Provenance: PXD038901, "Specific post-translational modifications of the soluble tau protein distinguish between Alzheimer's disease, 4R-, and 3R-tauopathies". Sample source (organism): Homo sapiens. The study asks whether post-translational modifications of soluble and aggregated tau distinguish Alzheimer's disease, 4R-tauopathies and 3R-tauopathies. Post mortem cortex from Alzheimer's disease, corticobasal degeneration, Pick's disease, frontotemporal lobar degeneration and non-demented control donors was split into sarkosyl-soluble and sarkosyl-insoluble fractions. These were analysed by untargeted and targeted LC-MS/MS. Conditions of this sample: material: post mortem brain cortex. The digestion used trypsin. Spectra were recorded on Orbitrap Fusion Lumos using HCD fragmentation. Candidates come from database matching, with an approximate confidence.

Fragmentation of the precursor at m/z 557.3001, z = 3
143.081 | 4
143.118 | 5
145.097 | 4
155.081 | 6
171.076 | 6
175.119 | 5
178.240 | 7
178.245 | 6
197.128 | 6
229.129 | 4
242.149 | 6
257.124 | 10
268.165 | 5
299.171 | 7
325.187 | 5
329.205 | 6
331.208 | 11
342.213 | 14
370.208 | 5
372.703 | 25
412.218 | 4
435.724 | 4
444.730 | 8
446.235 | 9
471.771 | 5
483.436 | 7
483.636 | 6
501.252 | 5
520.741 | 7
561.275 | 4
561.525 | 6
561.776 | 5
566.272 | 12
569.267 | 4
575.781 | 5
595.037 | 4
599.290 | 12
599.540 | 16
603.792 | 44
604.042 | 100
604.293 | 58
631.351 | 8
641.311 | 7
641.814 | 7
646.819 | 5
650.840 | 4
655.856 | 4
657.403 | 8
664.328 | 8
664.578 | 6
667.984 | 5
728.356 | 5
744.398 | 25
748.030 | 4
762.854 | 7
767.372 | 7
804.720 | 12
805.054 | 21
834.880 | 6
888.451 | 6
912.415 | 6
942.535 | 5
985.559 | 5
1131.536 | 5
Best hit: SGKSPSPSPTSPGSLRK (60%)
Measured neutral mass: 1668.878 Da
Peak assignments: [(657.403, "y6"), (329.205, "y6++"), (942.535, "y9"), (471.771, "y9++"), (655.856, "y13++"), (728.356, "b8")]